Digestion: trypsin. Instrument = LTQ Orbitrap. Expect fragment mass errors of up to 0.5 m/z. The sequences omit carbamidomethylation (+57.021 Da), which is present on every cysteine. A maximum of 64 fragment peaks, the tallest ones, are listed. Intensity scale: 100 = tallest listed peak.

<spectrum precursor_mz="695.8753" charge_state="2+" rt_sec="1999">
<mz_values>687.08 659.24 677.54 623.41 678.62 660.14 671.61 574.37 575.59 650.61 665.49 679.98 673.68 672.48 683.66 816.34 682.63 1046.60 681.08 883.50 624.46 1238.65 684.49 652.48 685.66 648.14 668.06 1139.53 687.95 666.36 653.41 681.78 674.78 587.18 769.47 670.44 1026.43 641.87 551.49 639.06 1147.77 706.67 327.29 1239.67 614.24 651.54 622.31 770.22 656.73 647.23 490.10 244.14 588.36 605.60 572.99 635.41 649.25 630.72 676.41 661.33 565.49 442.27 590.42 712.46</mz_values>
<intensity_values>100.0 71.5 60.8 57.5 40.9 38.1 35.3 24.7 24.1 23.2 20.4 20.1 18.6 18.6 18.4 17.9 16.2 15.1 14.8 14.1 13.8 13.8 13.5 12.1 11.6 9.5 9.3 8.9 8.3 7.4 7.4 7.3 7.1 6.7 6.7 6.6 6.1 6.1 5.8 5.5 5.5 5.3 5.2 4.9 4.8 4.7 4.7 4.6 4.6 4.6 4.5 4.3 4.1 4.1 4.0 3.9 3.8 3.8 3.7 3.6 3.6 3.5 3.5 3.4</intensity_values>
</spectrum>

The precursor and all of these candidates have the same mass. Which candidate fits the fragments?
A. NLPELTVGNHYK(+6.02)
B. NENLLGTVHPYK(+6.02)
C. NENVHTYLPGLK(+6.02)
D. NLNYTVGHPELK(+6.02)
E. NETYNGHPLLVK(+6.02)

E, that is, NETYNGHPLLVK(+6.02).

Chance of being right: 99%
Peaks accounted for: 244.14 b2, 327.29 b3-H2O, 442.27 y8(2+), 490.10 b4-H2O, 574.37 y10(2+), 622.31 b5, 639.06 y11(2+), 687.08 precursor-H2O(2+), 712.46 y6, 769.47 y7, 816.34 b7, 883.50 y8, 1026.43 b9, 1046.60 y9, 1139.53 b10, 1147.77 y10, 1238.65 b11, 1239.67 b11 iso1